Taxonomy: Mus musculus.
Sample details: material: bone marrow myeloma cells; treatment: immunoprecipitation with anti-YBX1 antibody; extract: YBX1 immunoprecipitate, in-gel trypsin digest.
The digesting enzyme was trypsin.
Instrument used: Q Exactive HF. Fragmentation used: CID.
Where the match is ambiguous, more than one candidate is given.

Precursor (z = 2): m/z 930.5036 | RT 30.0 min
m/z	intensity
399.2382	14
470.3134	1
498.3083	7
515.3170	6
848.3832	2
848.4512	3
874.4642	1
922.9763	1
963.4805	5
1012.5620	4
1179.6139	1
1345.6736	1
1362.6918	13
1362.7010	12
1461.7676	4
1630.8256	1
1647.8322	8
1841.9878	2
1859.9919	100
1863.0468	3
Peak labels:
* 399.2382 = b3+
* 470.3134 = a4+
* 498.3083 = b4+
* 515.3170 = y5+
* 848.4512 = y8+
* 963.4805 = y9+
* 1012.5620 = b9+
* 1345.6736 = b12+
* 1362.6918 = y13+
* 1461.7676 = y14+
* 1630.8256 = y15-NH3+
* 1647.8322 = y15+
* 1859.9919 = p+
Call: LVWVPSSKN[Deamidated]GFEPASLK (confidence 90%)
Chemical formula: C87H134N20O25
Monoisotopic mass: 1858.9829 Da
Explained intensity: 88%
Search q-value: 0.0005
From protein: Myosin-9 (Myh9, Q8VDD5)
Protein positions: 31-47
Precursor neutral mass: 1858.993 Da